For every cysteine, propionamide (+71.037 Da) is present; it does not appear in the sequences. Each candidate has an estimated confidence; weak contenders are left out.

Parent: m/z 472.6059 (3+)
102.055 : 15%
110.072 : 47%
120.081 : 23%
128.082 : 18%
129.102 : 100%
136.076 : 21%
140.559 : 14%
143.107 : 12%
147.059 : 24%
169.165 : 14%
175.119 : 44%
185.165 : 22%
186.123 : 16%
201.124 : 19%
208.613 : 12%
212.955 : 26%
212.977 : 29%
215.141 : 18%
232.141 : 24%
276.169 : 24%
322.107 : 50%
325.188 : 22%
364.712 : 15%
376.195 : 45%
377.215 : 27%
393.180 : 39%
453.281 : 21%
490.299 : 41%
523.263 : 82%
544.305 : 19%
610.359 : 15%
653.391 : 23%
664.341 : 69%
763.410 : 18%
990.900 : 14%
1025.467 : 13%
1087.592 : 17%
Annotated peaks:
- 175.119: y1 +R
- 276.169: y2 +T
- 377.215: y3 +T
- 490.299: y4 +L
- 664.341: y5 +C
- 763.410: y6 +V
- 1087.592: y10
- 544.305: y10^2+
- 201.124: b2 +VT
- 653.391: b7
- 325.188: int. PGGL
Leading candidate: VTKPGGLVCLTTR, 99%
Formula: C61H110N18O18S
Calculated monoisotopic mass: 1414.7966 Da
Mass error: -0.5 ppm
Intensity explained: 31%
Bonds covered: 8 of 12
Protein match: Methyltransferase like 27 (METTL27, A0A3Q1LLI2)
Location: 167-179
Taxon: Bos taurus
Neutral mass: 1414.796 Da

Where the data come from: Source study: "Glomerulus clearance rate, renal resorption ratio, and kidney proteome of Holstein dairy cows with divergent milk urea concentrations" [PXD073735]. The sample derives from Bos taurus. Sample conditions: strain: German Holstein; material: kidney cortex and medulla; medium: total mixed ration, 15% crude protein. The sample was digested using trypsin. These spectra were measured on Q Exactive HF.